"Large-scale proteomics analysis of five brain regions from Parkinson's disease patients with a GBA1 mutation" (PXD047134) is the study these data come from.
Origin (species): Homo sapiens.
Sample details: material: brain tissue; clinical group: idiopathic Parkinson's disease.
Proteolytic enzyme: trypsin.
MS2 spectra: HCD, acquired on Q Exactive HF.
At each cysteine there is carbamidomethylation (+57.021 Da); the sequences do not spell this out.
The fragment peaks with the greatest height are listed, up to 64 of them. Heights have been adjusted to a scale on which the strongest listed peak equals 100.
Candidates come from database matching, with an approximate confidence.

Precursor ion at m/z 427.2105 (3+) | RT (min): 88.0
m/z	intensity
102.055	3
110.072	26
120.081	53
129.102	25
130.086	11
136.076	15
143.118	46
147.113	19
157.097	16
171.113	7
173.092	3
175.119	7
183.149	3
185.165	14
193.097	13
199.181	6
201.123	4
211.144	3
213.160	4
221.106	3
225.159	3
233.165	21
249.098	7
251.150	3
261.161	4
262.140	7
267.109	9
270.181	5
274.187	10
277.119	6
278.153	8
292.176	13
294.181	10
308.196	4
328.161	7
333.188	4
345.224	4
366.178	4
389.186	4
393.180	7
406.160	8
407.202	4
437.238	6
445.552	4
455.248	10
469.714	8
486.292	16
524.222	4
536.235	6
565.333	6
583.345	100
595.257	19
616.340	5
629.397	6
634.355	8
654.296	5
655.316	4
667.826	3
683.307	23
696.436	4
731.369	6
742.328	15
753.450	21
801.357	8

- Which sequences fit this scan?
  1) LVEHFCAEFK [very high]

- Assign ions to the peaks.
  120.081  imm. F
110.072  imm. H
129.102  y1-H2O
147.113  y1
185.165  a2
130.086  y1-NH3
294.181  y2
801.357  y6
469.714  y7++
654.296  y5
213.160  b2
366.178  VEH internal
102.055  imm. E
Probably co-isolated: IFAMMDK/2 at m/z 428.21, with b2 261.161, y2 262.140, y3 393.180, y4 524.222, y5 595.257, y6 742.328